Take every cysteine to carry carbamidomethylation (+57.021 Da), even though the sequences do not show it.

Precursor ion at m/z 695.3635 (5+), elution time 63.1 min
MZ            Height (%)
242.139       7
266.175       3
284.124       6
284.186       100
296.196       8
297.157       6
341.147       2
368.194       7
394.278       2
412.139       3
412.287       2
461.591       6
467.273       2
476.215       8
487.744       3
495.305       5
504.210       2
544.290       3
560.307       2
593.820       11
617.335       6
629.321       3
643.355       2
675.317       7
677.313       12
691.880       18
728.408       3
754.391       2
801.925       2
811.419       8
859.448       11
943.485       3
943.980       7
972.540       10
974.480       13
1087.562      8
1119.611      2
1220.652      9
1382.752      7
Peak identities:
284.124 → int. PAD
296.196 → int. PVV
297.157 → int. PAGA
341.147 → int. PADG
368.194 → b3-NH3
461.591 → y13³⁺
487.744 → y9²⁺
504.210 → int. PADGY
544.290 → y10²⁺
560.307 → y5
593.820 → y11²⁺
617.335 → y6
629.321 → y18³⁺
643.355 → y12²⁺
691.880 → y13²⁺
728.408 → b6
754.391 → y7
801.925 → y15²⁺
811.419 → y8
859.448 → b7
943.485 → y18²⁺
943.980 → y18²⁺ iso1
972.540 → b8
974.480 → y9
1087.562 → y10
1119.611 → b9
1220.652 → b10
1382.752 → y13
Interpretation: IDRVPFMLFTPAGAAPADGYPVVIYGHGLTGNR
Match confidence: very high, 99%
PTMs: none
Elemental formula: C160H242N42O43S
Monoisotopic mass: 3471.7762 Da
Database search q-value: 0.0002
Organism: Myxococcus xanthus
Order taken from the database: I1-F6, P11-A15, P16-D18, G19-Y20, L29-R33

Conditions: The specimen is from Myxococcus xanthus DK 1622. Conditions of this sample: strain: DK1622 derivative. Proteolysis: trypsin. The instrument was Q Exactive.